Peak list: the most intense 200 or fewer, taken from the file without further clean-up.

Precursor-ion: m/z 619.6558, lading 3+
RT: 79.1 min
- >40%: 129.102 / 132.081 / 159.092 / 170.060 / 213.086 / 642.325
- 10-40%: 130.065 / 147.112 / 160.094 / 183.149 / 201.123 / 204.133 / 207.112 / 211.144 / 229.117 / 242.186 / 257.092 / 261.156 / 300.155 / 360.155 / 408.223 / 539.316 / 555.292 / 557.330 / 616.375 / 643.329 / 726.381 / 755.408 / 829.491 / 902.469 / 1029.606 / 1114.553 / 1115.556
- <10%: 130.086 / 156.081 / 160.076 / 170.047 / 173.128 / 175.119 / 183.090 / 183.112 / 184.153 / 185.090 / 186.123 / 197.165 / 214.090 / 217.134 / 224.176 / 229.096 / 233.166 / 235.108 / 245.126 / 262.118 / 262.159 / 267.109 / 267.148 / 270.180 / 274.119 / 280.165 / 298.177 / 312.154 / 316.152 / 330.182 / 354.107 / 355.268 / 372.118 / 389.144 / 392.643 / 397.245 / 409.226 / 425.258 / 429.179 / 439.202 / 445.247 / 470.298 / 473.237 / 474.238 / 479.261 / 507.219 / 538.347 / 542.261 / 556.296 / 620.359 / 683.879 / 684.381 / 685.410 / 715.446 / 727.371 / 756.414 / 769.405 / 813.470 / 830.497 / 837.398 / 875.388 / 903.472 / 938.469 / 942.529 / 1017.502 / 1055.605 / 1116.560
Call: WSDIKLPDFLSFFGGK
Est. probability: 99%
Modified residues: none; Matched intensity: 49%; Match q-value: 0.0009; Organism: Escherichia coli; Order not fixed by the main ion series: W1-S2, I4-L6
Interpreted peaks:
| m/z | ion |
|---|---|
| 129.10 | y1-H2O |
| 130.09 | y1-NH3 |
| 147.11 | y1 |
| 159.09 | immonium W |
| 160.09 | immonium W iso1 |
| 186.12 | y2-H2O |
| 204.13 | y2 |
| 261.16 | y3 |
| 262.12 | internal-FGG |
| 262.16 | y3 iso1 |
| 274.12 | b2 |
| 316.15 | internal-SDI |
| 355.27 | internal-IKL |
| 360.16 | internal-PDF |
| 389.14 | b3 |
| 408.22 | y4 |
| 409.23 | y4 iso1 |
| 470.30 | internal-DIKL |
| 473.24 | internal-LPDF |
| 555.29 | y5 |
| 556.30 | y5 iso1 |
| 642.33 | y6 |
| 643.33 | y6 iso1 |
| 726.38 | b6-NH3 |
| 755.41 | y7 |
| 756.41 | y7 iso1 |
| 902.47 | y8 |
| 903.47 | y8 iso1 |
| 938.47 | b8-NH3 |
| 1017.50 | y9 |
| 1114.55 | y10 |
| 1115.56 | y10 iso1 |
| 1116.56 | y10 iso2 |

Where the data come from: Source organism: Escherichia coli. The proteins had been digested by trypsin. MS instrument: Q Exactive | fragmentation: HCD.